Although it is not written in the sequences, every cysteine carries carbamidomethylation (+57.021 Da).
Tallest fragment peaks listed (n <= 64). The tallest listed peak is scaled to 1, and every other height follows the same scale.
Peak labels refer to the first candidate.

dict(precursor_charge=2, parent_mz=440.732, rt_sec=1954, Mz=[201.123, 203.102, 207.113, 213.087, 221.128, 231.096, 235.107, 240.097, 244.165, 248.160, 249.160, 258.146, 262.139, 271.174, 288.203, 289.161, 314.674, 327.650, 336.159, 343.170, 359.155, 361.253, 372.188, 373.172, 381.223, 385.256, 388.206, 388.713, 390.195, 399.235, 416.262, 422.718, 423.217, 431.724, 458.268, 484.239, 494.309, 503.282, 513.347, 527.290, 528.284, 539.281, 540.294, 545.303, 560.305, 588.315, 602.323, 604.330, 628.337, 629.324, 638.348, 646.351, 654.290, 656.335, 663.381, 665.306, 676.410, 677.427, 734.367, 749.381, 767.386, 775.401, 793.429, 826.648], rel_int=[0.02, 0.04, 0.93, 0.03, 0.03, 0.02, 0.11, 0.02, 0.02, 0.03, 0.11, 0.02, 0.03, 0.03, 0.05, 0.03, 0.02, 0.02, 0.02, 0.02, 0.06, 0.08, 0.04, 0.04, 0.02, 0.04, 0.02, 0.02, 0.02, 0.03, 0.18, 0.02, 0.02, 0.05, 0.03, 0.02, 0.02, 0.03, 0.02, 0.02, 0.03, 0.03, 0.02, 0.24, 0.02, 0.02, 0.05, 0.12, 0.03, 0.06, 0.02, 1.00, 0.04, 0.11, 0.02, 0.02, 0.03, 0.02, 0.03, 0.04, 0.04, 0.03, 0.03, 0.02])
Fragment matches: 646.351 is y5; 207.113 is a2; 545.303 is y4; 416.262 is y3; 235.107 is b2; 359.155 is internal-TEQ; 629.324 is y5-NH3; 288.203 is y2; 431.724 is precursor-H2O²⁺; 203.102 is internal-TE-CO; 399.235 is y3-NH3; 628.337 is y5-H2O; 271.174 is y2-NH3; 213.087 is internal-TE-H2O; 775.401 is y6-H2O; 527.290 is y4-H2O; 336.159 is b3; 231.096 is internal-TE; 314.674 is y5-H2O²⁺; 388.206 is y6-H2O²⁺
Possible peptides:
1. SFTEQLR (very strong, 99%)
Mods: none
Formula: C38H61N11O13
Backbone bonds with an ion: 4 of 6
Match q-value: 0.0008
Source protein: Protein argonaute-2 (AGO2, Q9UKV8)
Position in protein: 469-475

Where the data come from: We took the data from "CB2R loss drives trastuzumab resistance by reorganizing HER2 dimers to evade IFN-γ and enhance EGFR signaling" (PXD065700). The sample was obtained from Homo sapiens. HEK293T cells stably expressing HER2, HA-tagged CB2R, or both, and wild-type cells, were used in co-immunoprecipitation proteomics to find proteins that interact with each receptor alone or with the HER2-CB2R heterodimer. The work belongs to a study of how CB2R loss drives trastuzumab resistance in HER2+ breast cancer. The protease used was trypsin. Mass spectrometer Q Exactive, fragmentation HCD.